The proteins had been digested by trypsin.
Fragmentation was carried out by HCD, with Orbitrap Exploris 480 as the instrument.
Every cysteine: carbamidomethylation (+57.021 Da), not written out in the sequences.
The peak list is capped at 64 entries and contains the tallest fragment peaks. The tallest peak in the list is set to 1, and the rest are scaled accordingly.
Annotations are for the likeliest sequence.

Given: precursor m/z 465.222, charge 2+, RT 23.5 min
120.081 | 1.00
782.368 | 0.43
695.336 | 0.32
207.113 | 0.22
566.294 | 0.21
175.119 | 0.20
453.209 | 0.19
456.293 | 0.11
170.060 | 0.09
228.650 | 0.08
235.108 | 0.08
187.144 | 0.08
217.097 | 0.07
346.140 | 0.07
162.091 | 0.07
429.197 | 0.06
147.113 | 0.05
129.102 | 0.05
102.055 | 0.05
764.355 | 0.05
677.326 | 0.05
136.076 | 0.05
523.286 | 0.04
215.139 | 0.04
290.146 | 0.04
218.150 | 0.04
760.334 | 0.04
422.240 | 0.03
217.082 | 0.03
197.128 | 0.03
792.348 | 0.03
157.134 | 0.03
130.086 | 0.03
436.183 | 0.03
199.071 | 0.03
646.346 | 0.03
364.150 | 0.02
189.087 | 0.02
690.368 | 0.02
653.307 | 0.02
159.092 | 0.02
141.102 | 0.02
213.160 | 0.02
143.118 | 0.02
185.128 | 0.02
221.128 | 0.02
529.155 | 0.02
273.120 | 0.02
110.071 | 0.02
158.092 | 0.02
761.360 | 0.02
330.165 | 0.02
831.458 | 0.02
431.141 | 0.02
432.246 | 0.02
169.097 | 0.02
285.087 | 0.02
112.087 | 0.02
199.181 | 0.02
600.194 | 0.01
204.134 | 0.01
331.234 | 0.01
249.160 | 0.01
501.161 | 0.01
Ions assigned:
- imm E, 102.06
- imm R-17, 112.09
- imm F, 120.08
- imm Y, 136.08
- y1-17, 158.09
- y1, 175.12
- internal-SE-28, 189.09
- internal-SE-18, 199.07
- a2, 207.11
- internal-SE, 217.08
- b2-18, 217.10
- b2, 235.11
- y2-17, 273.12
- y2, 290.15
- internal-SEI, 330.17
- b3-18, 346.14
- b3, 364.15
- y3-17, 436.18
- y3, 453.21
- y4, 566.29
- y5-18, 677.33
- y5, 695.34
- y6-18, 764.36
- y6, 782.37
Proposed sequence: FSEIYDR
How sure: near certain
Other candidates: none
Modifications: none
Share of listed intensity explained: 71%
Bond coverage: 6 of 6
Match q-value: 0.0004
Protein: Proteasome subunit alpha (prcA, A0A2M9SNJ1)
Position in protein: 53-59
Species: Streptomyces albidoflavus